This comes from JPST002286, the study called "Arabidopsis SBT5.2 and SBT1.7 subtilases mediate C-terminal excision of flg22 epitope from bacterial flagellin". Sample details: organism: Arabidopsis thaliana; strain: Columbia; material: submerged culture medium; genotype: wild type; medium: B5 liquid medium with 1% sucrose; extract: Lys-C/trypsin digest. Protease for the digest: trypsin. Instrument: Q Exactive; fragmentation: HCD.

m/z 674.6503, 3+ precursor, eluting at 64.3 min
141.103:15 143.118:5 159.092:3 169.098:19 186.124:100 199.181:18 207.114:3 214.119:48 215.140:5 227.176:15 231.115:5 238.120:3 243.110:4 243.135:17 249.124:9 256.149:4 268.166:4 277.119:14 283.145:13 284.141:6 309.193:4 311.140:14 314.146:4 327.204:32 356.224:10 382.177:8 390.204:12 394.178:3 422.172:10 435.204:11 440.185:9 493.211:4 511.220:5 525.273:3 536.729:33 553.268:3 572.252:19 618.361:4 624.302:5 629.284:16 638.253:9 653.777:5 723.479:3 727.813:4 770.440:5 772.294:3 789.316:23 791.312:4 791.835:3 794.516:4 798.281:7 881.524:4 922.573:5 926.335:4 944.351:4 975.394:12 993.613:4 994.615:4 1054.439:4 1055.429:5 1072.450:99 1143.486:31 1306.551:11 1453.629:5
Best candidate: NVLLEFYAPWC[+57.0215]GHC[+57.0215]QK [0.50]; or NVLIEFYAPWC[+57.0215]GHC[+57.0215]QK [0.50]
Precursor neutral mass: 2020.929 Da
Explained peaks, taking the likeliest candidate:
141.103 15 internal-AP-CO
143.118 5 none
159.092 3 immonium W
169.098 19 internal-AP
186.124 100 a2
199.181 18 internal-LL-CO
207.114 3 none
214.119 48 b2
215.140 5 internal-LE-CO
227.176 15 internal-LL
231.115 5 none
238.120 3 none
243.110 4 none
243.135 17 internal-LE
249.124 9 internal-EF-CO
256.149 4 none
268.166 4 none
277.119 14 internal-EF
283.145 13 internal-FY-CO
284.141 6 internal-PW
309.193 4 b3-H2O
311.140 14 internal-FY
314.146 4 none
327.204 32 b3
356.224 10 none
382.177 8 internal-FYA
390.204 12 internal-LEF
394.178 3 none
422.172 10 internal-EFY-H2O
435.204 11 y3
440.185 9 internal-EFY
493.211 4 none
511.220 5 internal-EFYA
525.273 3 none
536.729 33 y8 2+
553.268 3 internal-LEFY
572.252 19 none
618.361 4 none
624.302 5 none
629.284 16 y5
638.253 9 internal-PWC[+57.0215]GH
653.777 5 y10 2+
723.479 3 none
727.813 4 none
770.440 5 none
772.294 3 y6-NH3
789.316 23 y6
791.312 4 none
791.835 3 y12 2+
794.516 4 none
798.281 7 internal-PWC[+57.0215]GHC[+57.0215]
881.524 4 none
922.573 5 none
926.335 4 none
944.351 4 none
975.394 12 y7
993.613 4 none
994.615 4 none
1054.439 4 none
1055.429 5 y8-NH3
1072.450 99 y8
1143.486 31 y9
1306.551 11 y10
1453.629 5 y11